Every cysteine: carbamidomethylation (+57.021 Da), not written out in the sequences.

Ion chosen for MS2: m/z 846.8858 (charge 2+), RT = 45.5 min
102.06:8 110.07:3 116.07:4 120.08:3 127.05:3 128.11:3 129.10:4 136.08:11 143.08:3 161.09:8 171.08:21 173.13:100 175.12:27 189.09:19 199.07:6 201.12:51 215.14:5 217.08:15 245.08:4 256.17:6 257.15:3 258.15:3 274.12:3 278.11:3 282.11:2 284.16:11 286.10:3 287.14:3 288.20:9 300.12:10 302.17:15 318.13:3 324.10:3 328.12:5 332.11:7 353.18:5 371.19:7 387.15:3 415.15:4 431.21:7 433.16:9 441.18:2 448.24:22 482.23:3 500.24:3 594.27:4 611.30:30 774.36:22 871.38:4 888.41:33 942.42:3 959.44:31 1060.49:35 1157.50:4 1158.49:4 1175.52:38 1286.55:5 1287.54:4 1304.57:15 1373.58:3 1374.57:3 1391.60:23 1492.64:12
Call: SLTSEDSAVYFCARS
Confidence: 0.90
PTMs: only the fixed ones | Monoisotopic mass: 1691.7461 Da | Precursor error: +6.5 ppm | Share of listed intensity explained: 64% | Neutral mass: 1691.757 Da | Residues whose order the peaks leave open: S1-L2, S7-S15
Marked peaks: 173.13 [a2]; 201.12 [b2]; 1175.52 [y10]; 1060.49 [y9]; 1391.60 [y12]; 171.08 [int. TS-H2O]; 189.09 [int. TS]; 217.08 [int. SE]; 302.17 [b3]; 1304.57 [y11]; 1492.64 [y13]; 284.16 [b3-H2O]; 136.08 [immonium Y]; 300.12 [int. TSE-H2O]; 433.16 [int. TSED]; 102.06 [immonium E]; 161.09 [int. TS-CO]; 371.19 [b4-H2O]; 332.11 [int. SED]; 199.07 [int. SE-H2O]; 215.14 [int. LT]; 1286.55 [y11-H2O]; 1158.49 [y10-NH3]; 1157.50 [y10-H2O]; 1287.54 [y11-NH3]; 245.08 [int. ED]; 1374.57 [y12-NH3]; 258.15 [int. SAV]; 318.13 [int. TSE]; 1373.58 [y12-H2O]; 120.08 [immonium F]; 500.24 [b5-H2O]

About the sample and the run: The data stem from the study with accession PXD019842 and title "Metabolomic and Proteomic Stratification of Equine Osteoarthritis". Sample source (organism): Equus caballus. enzyme=trypsin. Recorded on Q Exactive.